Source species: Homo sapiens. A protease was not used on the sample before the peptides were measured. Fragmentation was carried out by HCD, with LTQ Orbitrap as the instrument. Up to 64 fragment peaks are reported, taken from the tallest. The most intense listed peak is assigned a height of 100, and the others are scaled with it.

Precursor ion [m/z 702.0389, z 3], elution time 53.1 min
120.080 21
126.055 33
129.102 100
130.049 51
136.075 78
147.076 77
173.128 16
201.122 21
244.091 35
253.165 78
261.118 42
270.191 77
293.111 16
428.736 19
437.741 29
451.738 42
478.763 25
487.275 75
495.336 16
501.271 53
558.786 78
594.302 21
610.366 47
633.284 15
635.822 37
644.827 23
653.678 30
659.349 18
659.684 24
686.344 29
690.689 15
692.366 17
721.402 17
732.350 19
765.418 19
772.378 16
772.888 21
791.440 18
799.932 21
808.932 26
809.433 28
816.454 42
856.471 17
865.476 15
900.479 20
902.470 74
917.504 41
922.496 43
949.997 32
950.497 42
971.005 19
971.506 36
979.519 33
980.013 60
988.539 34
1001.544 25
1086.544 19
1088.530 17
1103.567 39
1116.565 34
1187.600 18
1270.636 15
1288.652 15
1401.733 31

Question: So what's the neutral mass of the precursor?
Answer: Using (m/z − 1.00728) × 3, the mass is 2103.095 Da.

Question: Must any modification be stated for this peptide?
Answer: No, none to report.

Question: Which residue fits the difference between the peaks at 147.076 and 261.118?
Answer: The peaks are 114.042 apart, matching asparagine (N) with residue mass 114.043.

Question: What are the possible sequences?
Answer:
  LRPKDYEVDATLKSLNNQ (very high, 99%)

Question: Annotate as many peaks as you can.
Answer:
147.076: y1
261.118: y2
816.454: y7
917.504: y8
988.539: y9
1103.567: y10
270.191: b2
495.336: b4
610.366: b5
902.470: b7
451.738: b7²⁺
1001.544: b8
501.271: b8²⁺
1116.565: b9
558.786: b9²⁺
1187.600: b10
594.302: b10²⁺
1288.652: b11
644.827: b11²⁺
1401.733: b12
765.418: b13²⁺
808.932: b14²⁺
865.476: b15²⁺
922.496: b16²⁺
979.519: b17²⁺
130.049: y1-NH3
244.091: y2-NH3
686.344: y6-NH3
900.479: y8-NH3
971.506: y9-NH3
1086.544: y10-NH3
253.165: b2-NH3
1270.636: b11-H2O
635.822: b11-H2O²⁺
692.366: b12-H2O²⁺
799.932: b14-H2O²⁺
856.471: b15-H2O²⁺
971.005: b17-NH3²⁺
173.128: internal-SL-CO
201.122: internal-SL
293.111: internal-YE
633.284: internal-PKDYE
732.350: internal-PKDYEV
136.075: imm. Y
809.433: b14²⁺ isotope
980.013: b17²⁺ isotope

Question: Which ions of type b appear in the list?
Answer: b2, b4, b5, b7, b8, b9, b10, b11, b12, b13, b14, b15, b16 and b17.

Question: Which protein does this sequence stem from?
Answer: Collagen alpha-2(I) chain (COL1A2, P08123), residues 1128 to 1145.